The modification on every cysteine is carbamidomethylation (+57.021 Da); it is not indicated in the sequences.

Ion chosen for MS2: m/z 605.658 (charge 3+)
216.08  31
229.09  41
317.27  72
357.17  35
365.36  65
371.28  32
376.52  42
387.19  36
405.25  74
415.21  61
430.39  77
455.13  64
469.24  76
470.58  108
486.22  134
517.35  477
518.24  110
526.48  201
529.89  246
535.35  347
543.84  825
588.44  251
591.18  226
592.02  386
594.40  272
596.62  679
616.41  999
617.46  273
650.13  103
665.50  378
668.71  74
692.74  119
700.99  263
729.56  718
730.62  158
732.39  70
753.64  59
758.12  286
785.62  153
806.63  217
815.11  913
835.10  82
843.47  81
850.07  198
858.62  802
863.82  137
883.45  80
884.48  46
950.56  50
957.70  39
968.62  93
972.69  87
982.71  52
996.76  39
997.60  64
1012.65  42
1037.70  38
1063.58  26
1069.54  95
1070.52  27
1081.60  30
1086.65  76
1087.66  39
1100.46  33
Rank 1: VSNNADNKNELVSLAVK
Conf.: firm
Runners-up: -
Backbone bonds with an ion: 12 of 16
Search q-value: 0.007
Observed mass: 1813.952 Da
Peptide ends: one end was not made by the enzyme
Fragment assignments:
216.08  31 <?>
229.09  41 <?>
317.27  72 <y_3>
357.17  35 <?>
365.36  65 <y_7^2+>
371.28  32 <?>
376.52  42 <?>
387.19  36 <a_4>
405.25  74 <?>
415.21  61 <b_4>
430.39  77 <y_4>
455.13  64 <?>
469.24  76 <b_5-NH3>
470.58  108 <?>
486.22  134 <b_5>
517.35  477 <y_5>
518.24  110 <y_5 M+1>
526.48  201 <?>
529.89  246 <?>
535.35  347 <?>
543.84  825 <b_10^2+ or y_15^3+>
588.44  251 <?>
591.18  226 <?>
592.02  386 <?>
594.40  272 <?>
596.62  679 <?>
616.41  999 <y_6>
617.46  273 <y_6 M+1>
650.13  103 <b_12^2+>
665.50  378 <y_12^2+>
668.71  74 <?>
692.74  119 <?>
700.99  263 <y_13^2+>
729.56  718 <y_7>
730.62  158 <y_7 M+1>
732.39  70 <?>
753.64  59 <?>
758.12  286 <y_14^2+>
785.62  153 <b_15^2+>
806.63  217 <?>
815.11  913 <y_15^2+>
835.10  82 <b_16^2+>
843.47  81 <b_8>
850.07  198 <?>
858.62  802 <y_16^2+ or y_8>
863.82  137 <?>
883.45  80 <?>
884.48  46 <?>
950.56  50 <?>
957.70  39 <?>
968.62  93 <?>
972.69  87 <y_9>
982.71  52 <?>
996.76  39 <?>
997.60  64 <?>
1012.65  42 <?>
1037.70  38 <?>
1063.58  26 <?>
1069.54  95 <?>
1070.52  27 <?>
1081.60  30 <?>
1086.65  76 <?>
1087.66  39 <?>
1100.46  33 <?>

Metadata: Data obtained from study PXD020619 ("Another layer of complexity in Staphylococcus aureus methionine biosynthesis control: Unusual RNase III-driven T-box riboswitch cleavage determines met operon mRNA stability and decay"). The sample is from Staphylococcus aureus subsp. aureus str. Newman. Experimental condition: strain: Newman; material: cells; medium: chemically defined medium without methionine; treatment: methionine addition after methionine deprivation; dose: 10 mM methionine. Proteolysis was carried out with trypsin. Fragment tolerance: 0.5 m/z.